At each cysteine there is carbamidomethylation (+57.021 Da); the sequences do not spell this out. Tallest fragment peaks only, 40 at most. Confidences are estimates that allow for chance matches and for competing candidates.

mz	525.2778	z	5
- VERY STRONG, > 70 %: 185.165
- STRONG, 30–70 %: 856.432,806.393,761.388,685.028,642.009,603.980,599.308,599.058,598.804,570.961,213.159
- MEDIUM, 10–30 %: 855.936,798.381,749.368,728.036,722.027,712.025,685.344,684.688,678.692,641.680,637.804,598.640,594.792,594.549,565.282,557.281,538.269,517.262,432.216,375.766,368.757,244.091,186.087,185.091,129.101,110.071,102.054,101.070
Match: VLQTEELVVNKQQRETKNSHQN
Probability correct: 0.90
Mods: none; Formula: C109H184N36O39; Precursor error: +0.2 ppm; Backbone bonds with an ion: 10 of 21; Source protein: Semenogelin-2 (SEMG2, Q02383); Position in protein: 195-216; Observed mass: 2621.353 Da; Termini: one end was not made by the enzyme; Residues the ladder does not order: V1-L2, T4-E5, R14-N22
Annotated peaks:
y(9)++ 557.281
y(11)++ 685.344
y(12)++ 749.368
y(13)++ 806.393
y(14)++ 855.936
y(14)+++ 570.961
y(15)+++ 603.980
y(16)+++ 641.680
y(17)+++ 684.688
y(19)+++ 761.388
b(2) 213.159
y(2)-NH3 244.091
a(2) 185.165
Q immonium 101.070
E immonium 102.054
H immonium 110.071
y(16)+++ isotope 642.009
y(17)+++ isotope 685.028
y(14)++ isotope 856.432

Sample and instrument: Organism of origin: Homo sapiens. Sample details: material: sperm; extract: acid-extracted protamines, gel bands of protamine 1 and 2. The protease here was chymotrypsin. The data come from Orbitrap Fusion Lumos.